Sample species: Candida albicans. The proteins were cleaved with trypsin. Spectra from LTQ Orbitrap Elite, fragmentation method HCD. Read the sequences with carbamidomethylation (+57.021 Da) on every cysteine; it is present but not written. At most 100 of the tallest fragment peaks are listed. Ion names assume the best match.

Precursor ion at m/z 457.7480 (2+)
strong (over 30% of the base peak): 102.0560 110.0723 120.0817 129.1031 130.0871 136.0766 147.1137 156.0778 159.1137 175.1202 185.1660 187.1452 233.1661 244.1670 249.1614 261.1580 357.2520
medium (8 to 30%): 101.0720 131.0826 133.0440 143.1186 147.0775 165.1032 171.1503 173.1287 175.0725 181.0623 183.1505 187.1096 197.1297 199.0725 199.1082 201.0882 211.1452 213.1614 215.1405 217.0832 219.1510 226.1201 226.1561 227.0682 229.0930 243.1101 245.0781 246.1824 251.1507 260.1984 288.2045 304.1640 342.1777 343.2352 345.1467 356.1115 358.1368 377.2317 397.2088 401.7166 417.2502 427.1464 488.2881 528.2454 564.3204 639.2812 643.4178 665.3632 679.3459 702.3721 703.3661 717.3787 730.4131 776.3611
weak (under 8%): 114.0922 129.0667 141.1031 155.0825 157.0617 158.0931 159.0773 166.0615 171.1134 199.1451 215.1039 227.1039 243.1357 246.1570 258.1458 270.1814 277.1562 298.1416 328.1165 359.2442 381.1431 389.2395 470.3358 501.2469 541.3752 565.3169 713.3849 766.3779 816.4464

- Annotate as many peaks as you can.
  a1 = 102.0560, y1-H2O = 129.1031, y1-NH3 = 130.0871, y1 = 147.1137, a2 = 217.0832, b2-H2O = 227.0682, b2 = 245.0781, y2 = 260.1984, b3-H2O = 356.1115, y3 = 357.2520, b4-H2O = 427.1464, y4 = 470.3358, y5 = 541.3752

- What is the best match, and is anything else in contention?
  EDEAIPLK [confident, 99%]

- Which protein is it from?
  Endonuclease (CAALFM_C500280CA, Q5A4X9), residues 116 to 123.